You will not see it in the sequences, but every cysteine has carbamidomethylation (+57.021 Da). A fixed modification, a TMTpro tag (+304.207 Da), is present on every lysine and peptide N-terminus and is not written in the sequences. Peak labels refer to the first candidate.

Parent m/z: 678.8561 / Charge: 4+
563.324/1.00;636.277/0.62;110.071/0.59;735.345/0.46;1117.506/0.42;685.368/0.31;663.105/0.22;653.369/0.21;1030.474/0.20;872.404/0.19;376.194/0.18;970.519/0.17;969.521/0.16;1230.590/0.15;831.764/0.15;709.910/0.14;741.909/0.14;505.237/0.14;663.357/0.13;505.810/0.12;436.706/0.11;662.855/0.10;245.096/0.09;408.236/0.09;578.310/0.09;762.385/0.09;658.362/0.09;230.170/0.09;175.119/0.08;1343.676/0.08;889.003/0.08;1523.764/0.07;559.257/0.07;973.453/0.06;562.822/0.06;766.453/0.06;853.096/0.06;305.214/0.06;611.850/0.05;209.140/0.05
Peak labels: 175.119: y1 | 376.194: y4 | 505.237: y5 | 636.277: y6 | 735.345: y7 | 872.404: y8 | 436.706: y8²⁺ | 973.453: y9 | 1030.474: y10 | 1117.506: y11 | 559.257: y11²⁺ | 1230.590: y12 | 1343.676: y13 | 578.310: b3 | 505.810: b4²⁺ | 563.324: b5²⁺ | 611.850: b6²⁺ | 685.368: b7²⁺ | 741.909: b8²⁺ | 1523.764: y15-CH4SO | 662.855: parent-CH4SO⁴⁺ | 245.096: int PM(ox) | 110.071: H immonium | 305.214: tag ion | 663.105: parent-CH4SO⁴⁺ M+1 | 663.357: parent-CH4SO⁴⁺ M+2
ID: SADKDPM(ox)LLSGTHVMEGSGR
Estimated confidence: 99%
Chemical formula: C101[13C]14H192N28[15N]4O38S2
Calculated monoisotopic mass: 2711.3868 Da
Precursor error: +3.1 ppm
Share of listed intensity explained: 79%
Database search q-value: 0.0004
Stretches of unproven order: S1-D3, G17-G19

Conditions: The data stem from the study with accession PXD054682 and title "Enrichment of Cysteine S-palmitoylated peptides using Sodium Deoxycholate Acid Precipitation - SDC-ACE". The study's record names Acyrthosiphon pisum and Mus musculus. Experimental condition: material: tissue membrane protein fraction (pooled TMT mix of six tissues); tmt channels: kidney, heart, brain, liver, brown adipose tissue, white adipose tissue (2 replicates each), tissue mixture; extract: SDC-ACE enriched de-palmitoylated peptides; method: TMTpro labelling, high pH RP fractionation, Orbitrap Exploris 480, HCD; fraction: high pH fraction 04. Enzyme used for proteolysis: trypsin. Note that fragmentation was by HCD.